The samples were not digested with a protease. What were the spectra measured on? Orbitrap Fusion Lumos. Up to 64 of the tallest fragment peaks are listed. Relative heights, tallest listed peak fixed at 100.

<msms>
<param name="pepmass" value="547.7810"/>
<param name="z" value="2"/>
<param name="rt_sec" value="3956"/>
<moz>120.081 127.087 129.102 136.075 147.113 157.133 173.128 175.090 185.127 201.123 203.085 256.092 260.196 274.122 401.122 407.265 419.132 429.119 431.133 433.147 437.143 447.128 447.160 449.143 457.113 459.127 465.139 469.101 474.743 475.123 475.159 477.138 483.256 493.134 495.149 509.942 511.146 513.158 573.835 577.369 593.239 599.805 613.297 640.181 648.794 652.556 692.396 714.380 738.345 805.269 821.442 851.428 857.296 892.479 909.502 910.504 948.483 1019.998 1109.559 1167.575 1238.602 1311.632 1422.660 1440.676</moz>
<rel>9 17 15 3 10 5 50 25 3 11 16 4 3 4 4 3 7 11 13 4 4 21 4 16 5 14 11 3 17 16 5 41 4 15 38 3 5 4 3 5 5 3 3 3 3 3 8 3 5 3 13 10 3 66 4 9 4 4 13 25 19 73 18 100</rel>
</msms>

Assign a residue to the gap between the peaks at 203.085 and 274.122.
The separation is 71.037, consistent with alanine (A) at residue mass 71.037.

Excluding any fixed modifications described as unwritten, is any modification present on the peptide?
No, nothing to report.

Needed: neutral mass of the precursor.
1093.547 Da, i.e. (m/z − 1.00728) × 2.

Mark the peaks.
* 892.48 = y(8)
* 175.09 = a(2)
* 203.09 = b(2)
* 129.10 = y(1)-18
* 821.44 = y(7)
* 147.11 = y(1)
* 120.08 = F immonium
* 692.40 = y(6)
* 577.37 = y(5)
* 274.12 = b(3)
* 407.27 = y(3)

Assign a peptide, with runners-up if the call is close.
* AMAEDGLLFK (confidence 98%)

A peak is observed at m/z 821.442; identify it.
The signal at m/z 821.442 is annotated y(7): the last 7 residues (EDGLLFK), charge 1+.

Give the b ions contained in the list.
b2 and b3.

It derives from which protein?
High affinity cationic amino acid transporter 1 (SLC7A1, P30825), residues 364 to 373 (shared; other genes: 1).